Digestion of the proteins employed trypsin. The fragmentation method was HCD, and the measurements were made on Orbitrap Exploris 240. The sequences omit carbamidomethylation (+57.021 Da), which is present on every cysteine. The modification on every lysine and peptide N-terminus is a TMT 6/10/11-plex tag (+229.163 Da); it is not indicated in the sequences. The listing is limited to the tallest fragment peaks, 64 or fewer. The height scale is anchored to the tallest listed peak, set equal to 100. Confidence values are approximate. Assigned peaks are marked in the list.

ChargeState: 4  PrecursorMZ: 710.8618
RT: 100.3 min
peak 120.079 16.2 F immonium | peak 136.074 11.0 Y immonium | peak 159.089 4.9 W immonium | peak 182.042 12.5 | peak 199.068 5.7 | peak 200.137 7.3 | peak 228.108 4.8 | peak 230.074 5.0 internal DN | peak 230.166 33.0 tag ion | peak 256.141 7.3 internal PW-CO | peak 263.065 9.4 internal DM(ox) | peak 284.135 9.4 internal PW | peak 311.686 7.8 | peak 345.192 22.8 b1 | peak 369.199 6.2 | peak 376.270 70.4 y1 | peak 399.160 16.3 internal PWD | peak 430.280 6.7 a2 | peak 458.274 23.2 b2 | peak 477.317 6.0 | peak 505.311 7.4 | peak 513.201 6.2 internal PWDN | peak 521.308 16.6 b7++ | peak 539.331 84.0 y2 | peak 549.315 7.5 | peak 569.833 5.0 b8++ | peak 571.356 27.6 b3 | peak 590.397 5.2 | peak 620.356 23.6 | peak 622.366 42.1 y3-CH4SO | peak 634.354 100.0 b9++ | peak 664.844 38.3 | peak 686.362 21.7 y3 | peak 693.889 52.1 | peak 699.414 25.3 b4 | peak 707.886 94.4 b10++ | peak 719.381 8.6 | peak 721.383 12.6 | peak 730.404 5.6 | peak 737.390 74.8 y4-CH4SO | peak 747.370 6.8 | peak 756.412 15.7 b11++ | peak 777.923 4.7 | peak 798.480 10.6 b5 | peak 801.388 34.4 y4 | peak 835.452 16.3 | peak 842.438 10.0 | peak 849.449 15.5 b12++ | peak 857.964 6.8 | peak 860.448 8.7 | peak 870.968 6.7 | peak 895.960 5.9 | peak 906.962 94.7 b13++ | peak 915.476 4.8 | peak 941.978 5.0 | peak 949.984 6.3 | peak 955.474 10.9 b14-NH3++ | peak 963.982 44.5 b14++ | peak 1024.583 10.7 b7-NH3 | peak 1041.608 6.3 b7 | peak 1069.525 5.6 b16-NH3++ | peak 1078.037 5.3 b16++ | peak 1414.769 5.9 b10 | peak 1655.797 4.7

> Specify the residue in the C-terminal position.
Lysine, symbol K.

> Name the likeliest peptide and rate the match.
DLLQVSRPEFPWDNIDM(ox)YK (very strong)

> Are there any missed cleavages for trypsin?
No missed cleavages.

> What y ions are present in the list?
y1, y2, y3 and y4.

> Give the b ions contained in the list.
b1, b2, b3, b4, b5, b7, b8, b9, b10, b11, b12, b13, b14 and b16.